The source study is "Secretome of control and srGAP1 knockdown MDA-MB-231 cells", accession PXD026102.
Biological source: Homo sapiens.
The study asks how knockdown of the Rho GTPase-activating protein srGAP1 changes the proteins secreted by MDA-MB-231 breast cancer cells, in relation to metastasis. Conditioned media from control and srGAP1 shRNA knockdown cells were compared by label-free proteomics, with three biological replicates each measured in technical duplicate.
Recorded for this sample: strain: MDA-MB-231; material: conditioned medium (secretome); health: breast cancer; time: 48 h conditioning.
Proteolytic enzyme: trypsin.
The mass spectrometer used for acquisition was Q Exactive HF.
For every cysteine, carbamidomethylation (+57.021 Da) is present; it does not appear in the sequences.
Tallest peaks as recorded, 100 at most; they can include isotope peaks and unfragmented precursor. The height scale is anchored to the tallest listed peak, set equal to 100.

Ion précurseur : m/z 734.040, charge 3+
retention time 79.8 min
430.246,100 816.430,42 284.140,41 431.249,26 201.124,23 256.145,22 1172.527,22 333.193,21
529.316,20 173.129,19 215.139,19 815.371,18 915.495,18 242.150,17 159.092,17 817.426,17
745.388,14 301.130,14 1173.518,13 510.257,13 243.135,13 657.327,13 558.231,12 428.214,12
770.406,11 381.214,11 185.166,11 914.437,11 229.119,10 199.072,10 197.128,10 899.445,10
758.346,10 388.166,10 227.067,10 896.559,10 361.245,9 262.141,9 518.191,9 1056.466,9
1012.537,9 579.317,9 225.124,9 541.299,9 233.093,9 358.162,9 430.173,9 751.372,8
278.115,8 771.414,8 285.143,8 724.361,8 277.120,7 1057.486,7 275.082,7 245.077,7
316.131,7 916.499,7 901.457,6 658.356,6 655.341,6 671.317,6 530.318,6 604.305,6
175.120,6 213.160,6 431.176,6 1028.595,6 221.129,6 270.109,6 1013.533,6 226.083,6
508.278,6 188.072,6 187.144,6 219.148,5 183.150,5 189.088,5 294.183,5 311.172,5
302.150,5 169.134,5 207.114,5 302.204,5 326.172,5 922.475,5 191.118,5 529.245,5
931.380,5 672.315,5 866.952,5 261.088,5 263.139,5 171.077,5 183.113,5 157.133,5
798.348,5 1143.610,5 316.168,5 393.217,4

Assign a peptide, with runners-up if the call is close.
LQADLNCLEDLVASEVPWK
How sure: 99%

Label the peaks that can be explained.
y2 at 333.193, y3 at 430.246, y4 at 529.316, y5 at 658.356, y6 at 745.388, y7 at 816.430, y8 at 915.495, y10 at 1143.610, b2 at 242.150, b4 at 428.214, b5 at 541.299, b6 at 655.341, b7 at 815.371, b10 at 1172.527, y2-NH3 at 316.168, y3-NH3^2+ at 207.114, b2-NH3 at 225.124, b7-NH3 at 798.348, internal EVP at 326.172, internal LED at 358.162, internal LNC at 388.166, internal CLED at 518.191, imm. W at 159.092, y3 M+1 at 431.249, y4 M+1 at 530.318, y7 M+1 at 817.426, y8 M+1 at 916.499

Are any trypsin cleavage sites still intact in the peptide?
Count: 0.

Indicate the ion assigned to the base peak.
The peak at m/z 430.246 is y3: the last 3 residues (PWK), charge 1+.